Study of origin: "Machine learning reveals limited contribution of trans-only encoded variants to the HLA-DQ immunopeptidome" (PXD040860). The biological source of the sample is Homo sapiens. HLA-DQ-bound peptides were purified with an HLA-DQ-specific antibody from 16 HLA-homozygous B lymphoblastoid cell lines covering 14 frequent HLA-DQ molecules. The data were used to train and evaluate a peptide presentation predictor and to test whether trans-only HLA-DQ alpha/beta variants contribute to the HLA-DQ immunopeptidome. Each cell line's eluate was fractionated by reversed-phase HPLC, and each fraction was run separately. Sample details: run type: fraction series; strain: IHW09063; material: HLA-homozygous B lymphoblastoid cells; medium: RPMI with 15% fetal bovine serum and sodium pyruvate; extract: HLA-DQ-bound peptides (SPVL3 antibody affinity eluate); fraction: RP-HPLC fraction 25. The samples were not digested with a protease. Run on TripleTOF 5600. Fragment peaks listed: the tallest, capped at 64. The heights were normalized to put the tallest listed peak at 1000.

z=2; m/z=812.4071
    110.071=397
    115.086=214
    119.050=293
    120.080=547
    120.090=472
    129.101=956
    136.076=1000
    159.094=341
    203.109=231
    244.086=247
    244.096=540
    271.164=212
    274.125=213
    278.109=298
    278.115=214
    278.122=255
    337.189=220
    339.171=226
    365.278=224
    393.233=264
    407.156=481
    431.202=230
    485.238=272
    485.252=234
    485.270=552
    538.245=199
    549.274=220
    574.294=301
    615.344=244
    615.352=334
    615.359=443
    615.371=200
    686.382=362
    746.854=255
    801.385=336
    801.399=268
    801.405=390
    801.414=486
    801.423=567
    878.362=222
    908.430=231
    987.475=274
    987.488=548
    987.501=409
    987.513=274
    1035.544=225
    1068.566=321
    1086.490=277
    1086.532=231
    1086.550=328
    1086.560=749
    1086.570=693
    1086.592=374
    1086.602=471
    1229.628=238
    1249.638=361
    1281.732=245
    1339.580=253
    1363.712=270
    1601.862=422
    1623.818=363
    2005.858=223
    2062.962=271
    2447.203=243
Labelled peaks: {"538.245": "y4+", "615.344": "b6+", "686.382": "b7+ +A", "801.414": "b8+ +D", "987.488": "b9+ +W", "1086.560": "b10+ +V", "1249.638": "b11+ +Y", "746.854": "b13++ +NE", "485.238": "b9-H2O++", "1068.566": "b10-H2O+", "1623.818": "prec+", "407.156": "internal-YNE", "136.076": "imm(Y)", "159.094": "imm(W)"}
Suggested sequence: KTQSAVADWVYNEL
Reliability: 99%
Molecular formula: C73H110N18O24; Mass error: +3.5 ppm; Share of listed intensity explained: 27%; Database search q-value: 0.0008; Protein match: Toll-like receptor 9 (TLR9, Q9NR96); Residues: 878-891; Organism: Homo sapiens; Neutral mass: 1622.800 Da; Stretches of unproven order: K1-V6, N12-E13